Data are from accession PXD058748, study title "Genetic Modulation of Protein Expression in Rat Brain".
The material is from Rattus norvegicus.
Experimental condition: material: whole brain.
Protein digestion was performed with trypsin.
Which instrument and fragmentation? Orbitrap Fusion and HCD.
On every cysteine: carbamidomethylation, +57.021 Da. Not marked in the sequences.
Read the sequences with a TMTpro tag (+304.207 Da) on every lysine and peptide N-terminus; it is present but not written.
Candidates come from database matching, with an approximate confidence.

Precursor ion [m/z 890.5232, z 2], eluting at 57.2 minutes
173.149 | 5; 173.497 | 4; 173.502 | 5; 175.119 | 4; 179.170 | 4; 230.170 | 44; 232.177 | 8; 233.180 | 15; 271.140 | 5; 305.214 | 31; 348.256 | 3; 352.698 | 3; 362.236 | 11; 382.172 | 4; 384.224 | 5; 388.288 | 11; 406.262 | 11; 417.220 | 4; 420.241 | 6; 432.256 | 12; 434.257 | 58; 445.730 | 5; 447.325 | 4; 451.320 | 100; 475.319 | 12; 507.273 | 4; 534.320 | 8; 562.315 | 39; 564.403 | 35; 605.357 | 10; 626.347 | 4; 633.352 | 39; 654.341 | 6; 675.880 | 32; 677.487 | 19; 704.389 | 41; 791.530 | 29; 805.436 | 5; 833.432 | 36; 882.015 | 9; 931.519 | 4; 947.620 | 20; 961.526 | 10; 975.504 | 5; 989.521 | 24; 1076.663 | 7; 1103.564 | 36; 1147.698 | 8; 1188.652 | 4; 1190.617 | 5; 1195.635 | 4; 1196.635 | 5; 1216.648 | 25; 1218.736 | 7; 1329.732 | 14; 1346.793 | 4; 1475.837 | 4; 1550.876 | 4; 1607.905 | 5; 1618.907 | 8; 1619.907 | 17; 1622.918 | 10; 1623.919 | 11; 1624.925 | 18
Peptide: EQAAEGVNLIK
Posterior probability: 99%
Modified residues: only the fixed ones; Elemental formula: C66[13C]14H136N16[15N]4O24; Theoretical neutral mass: 1779.0387 Da; Cleavages seen: 9 of 10; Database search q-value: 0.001; Protein match: Mitochondrial ribosomal protein S22 (Mrps22, Q0D2L2); Residues: 318-328
Ion assignments:
* 451.320 = y1
* 434.257 = b1
* 704.389 = b4
* 562.315 = b2
* 633.352 = b3
* 1103.564 = b8
* 833.432 = b5
* 564.403 = y2
* 305.214 = tag ion
* 791.530 = y4
* 1216.648 = b9
* 989.521 = b7
* 947.620 = y6
* 677.487 = y3
* 1329.732 = b10
* 406.262 = a1
* 961.526 = a7
* 605.357 = a3
* 882.015 = precursor-NH3 2+
* 534.320 = a2
* 1147.698 = y8
* 1076.663 = y7
* 1218.736 = y9
* 805.436 = a5
* 271.140 = internal QAA
* 384.224 = internal GVNL
* 1346.793 = y10
* 1188.652 = a9